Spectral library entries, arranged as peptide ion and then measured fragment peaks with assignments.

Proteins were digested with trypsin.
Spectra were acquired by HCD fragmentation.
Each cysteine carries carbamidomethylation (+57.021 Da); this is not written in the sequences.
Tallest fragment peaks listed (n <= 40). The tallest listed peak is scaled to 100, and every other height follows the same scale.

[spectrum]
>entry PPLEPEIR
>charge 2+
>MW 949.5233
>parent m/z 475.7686
mass/charge,INTENSITY,ion
67.462,4,
69.070,5,
70.066,100,imm. P
72.081,30,
74.060,4,
84.045,9,imm. E-H2O
84.081,37,
86.097,76,imm. L/I
96.952,3,
98.060,3,
102.055,7,imm. E
104.017,7,
110.071,9,
112.087,4,imm. R-NH3
115.087,4,
116.071,5,
120.081,28,
126.055,3,
127.087,21,
129.102,14,
136.076,12,
147.059,3,
158.092,6,y1-NH3
175.119,25,y1
183.149,19,int. PL-CO
211.144,12,int. PL
227.102,5,int. EP
260.143,7,
282.181,4,
288.137,5,
288.203,11,y2
340.187,4,int. PLE
359.175,7,
497.273,3,y4-NH3
514.299,12,y4
517.271,7,
616.337,3,
643.341,3,y5
756.425,5,y6
853.475,4,y7
ID confidence: confident

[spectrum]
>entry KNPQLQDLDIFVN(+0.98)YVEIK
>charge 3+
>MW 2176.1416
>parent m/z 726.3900
mass/charge,INTENSITY,ion
159.091,34,
169.133,19,
173.128,21,
175.119,66,
183.113,28,
183.149,43,
185.165,20,
197.128,26,
200.139,34,
201.123,70,
211.144,19,
215.139,25,
219.149,33,
226.119,100,b2-NH3
226.153,25,
229.118,70,
233.164,23,
242.150,21,
244.093,22,
245.128,19,
251.102,47,
260.197,49,y2
279.097,57,
339.202,31,int. PQL
340.160,27,int. NPQ
371.229,44,y3-H2O
378.165,41,int. VN(+0.98)Y
389.240,26,y3
468.260,23,b4
488.309,26,y4
507.209,37,int. N(+0.98)YVE
582.282,23,
651.371,27,y5
662.329,23,
766.398,66,y6
810.397,29,
824.422,27,b7
834.376,32,
865.472,29,y7
1052.539,59,b9
ID confidence: confident